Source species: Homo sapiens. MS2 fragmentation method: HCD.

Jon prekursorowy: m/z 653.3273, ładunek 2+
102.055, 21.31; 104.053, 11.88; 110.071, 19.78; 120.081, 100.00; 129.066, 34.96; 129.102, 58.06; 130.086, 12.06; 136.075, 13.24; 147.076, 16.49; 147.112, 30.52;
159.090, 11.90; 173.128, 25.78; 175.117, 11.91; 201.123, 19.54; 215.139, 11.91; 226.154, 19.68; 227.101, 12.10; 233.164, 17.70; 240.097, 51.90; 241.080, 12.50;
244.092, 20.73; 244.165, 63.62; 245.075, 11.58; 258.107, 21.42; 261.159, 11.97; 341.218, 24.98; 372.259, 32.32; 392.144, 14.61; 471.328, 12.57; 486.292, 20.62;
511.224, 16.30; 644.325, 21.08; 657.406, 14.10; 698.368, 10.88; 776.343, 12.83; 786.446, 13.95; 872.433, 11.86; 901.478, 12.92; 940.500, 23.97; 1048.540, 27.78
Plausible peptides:
1) EQFDEWVKPK	very strong
Calculated monoisotopic mass: 1304.6401 Da
Explained intensity: 62%
Cleavages seen: 8 of 9
Source protein: Fumarate hydratase, mitochondrial (FH, P07954)
Protein's organism: Homo sapiens
Order not shown by the fragments: E1-Q2
Peak identities: 102.055 a1, 120.081 F immonium, 129.102 y1-H2O, 130.086 y1-NH3, 147.112 y1, 159.090 W immonium, 226.154 y2-H2O, 240.097 b2-H2O, 241.080 b2-NH3, 244.165 y2, 245.075 internal DE, 258.107 b2, 372.259 y3, 392.144 internal FDE, 471.328 y4, 644.325 parent-H2O++, 657.406 y5, 786.446 y6, 901.478 y7, 1048.540 y8